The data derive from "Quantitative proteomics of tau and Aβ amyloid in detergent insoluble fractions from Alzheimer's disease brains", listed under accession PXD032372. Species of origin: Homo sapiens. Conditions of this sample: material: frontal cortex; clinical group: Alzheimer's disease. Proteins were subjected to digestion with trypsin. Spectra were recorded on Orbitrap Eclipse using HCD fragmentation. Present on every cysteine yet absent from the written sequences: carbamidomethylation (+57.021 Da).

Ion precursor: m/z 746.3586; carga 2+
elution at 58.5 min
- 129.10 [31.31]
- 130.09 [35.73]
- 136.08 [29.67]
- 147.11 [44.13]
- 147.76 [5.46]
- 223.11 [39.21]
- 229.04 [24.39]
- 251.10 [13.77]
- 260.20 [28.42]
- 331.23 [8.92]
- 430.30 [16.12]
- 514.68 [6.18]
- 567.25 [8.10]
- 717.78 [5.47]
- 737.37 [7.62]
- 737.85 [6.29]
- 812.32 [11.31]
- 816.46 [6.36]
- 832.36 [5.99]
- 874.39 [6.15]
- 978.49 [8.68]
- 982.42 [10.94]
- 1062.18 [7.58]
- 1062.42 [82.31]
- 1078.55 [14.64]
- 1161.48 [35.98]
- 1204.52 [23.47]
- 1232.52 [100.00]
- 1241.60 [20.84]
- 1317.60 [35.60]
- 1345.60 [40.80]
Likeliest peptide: SYYFDRDDVALK 99%
Modifications: none
Calculated monoisotopic mass: 1490.7042 Da
Bond coverage: 8 of 11
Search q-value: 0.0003
Organism: Homo sapiens
Termini: one end was not made by the enzyme
Order taken from the database: S1-Y2, F4-D5
Labelled peaks: y1-H2O 129.10, y1-NH3 130.09, imm(Y) 136.08, y1 147.11, a2 223.11, b2 251.10, y2 260.20, y3 331.23, y4 430.30, parent-NH3(2+) 737.85, y7 816.46, b6 832.36, b8 1062.42, y9 1078.55, b9 1161.48, a10 1204.52, b10 1232.52, y10 1241.60, a11 1317.60, b11 1345.60